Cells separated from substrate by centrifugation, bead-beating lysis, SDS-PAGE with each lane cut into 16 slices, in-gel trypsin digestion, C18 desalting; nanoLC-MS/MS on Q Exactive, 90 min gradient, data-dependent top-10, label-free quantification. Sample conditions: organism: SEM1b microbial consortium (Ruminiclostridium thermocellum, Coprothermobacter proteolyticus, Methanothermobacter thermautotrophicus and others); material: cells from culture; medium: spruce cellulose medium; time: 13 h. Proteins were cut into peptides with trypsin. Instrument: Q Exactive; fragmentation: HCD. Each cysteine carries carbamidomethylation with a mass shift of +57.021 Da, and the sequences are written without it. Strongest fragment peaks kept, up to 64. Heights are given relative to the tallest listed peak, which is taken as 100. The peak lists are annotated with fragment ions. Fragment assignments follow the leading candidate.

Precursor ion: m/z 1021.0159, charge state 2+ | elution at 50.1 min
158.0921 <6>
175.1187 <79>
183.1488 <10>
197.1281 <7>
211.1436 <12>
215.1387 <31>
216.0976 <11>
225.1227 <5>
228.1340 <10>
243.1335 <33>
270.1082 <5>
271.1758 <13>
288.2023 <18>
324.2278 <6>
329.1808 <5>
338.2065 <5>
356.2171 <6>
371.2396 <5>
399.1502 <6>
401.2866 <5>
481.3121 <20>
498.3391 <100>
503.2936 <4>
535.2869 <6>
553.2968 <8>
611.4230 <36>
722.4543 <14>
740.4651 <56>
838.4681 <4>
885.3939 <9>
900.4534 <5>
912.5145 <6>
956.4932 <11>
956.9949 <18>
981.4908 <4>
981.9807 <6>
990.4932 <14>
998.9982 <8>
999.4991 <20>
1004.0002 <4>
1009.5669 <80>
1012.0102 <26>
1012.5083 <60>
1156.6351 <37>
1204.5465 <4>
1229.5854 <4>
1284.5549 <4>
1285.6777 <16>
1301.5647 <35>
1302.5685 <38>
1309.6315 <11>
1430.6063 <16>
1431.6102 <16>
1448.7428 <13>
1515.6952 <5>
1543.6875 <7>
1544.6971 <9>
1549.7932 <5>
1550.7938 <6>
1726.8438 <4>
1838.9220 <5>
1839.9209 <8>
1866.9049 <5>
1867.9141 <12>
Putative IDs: unassigned
Observed mass: 2040.017 Da